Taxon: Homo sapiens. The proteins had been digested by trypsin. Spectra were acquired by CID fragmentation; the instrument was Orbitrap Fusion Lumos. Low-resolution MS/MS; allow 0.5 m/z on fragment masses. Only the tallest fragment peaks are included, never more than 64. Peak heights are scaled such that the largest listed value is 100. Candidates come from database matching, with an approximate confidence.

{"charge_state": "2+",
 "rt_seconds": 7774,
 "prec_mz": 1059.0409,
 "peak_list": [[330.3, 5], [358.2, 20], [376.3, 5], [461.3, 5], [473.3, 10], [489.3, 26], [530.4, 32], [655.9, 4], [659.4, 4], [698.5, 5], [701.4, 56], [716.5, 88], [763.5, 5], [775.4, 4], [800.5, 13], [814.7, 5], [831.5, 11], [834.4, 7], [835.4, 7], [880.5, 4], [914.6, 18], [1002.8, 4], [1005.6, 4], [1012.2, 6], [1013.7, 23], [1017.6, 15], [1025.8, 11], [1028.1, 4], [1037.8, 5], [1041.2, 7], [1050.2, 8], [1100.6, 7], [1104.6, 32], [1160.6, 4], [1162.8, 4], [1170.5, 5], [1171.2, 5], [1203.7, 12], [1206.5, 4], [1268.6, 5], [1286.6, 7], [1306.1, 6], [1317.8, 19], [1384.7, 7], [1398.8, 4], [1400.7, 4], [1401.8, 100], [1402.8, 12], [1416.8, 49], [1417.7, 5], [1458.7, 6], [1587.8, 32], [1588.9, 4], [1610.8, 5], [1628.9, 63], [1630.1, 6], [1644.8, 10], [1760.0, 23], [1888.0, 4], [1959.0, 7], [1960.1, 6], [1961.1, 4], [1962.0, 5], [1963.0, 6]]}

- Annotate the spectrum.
  1401.8 b(10), 716.5 y(5), 1628.9 y(13), 701.4 b(4), 1416.8 y(11), 1587.8 b(12), 1104.6 y(8), 530.4 y(3), 489.3 b(2), 1013.7 b(7), 1760.0 y(14), 358.2 b(1), 1317.8 y(10), 914.6 b(6), 1017.6 y(7), 800.5 b(5), 1402.8 b(10)+i, 1203.7 y(9), 831.5 y(6), 1644.8 b(13), 473.3 y(2), 1050.2 p-H2O²⁺, 1100.6 b(8), 1384.7 b(10)-NH3, 1286.6 b(9), 1630.1 y(13)+i, 1458.7 b(11), 330.3 a(1), 1268.6 b(9)-H2O, 1417.7 y(11)+i, 461.3 a(2), 376.3 y(1), 698.5 y(5)-H2O, 1588.9 b(12)+i, 1398.8 y(11)-H2O, 880.5 y(14)²⁺

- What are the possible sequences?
  (tmt)-QMPDVNVSWDGEGPK(tmt)
Assignment confidence: 0.99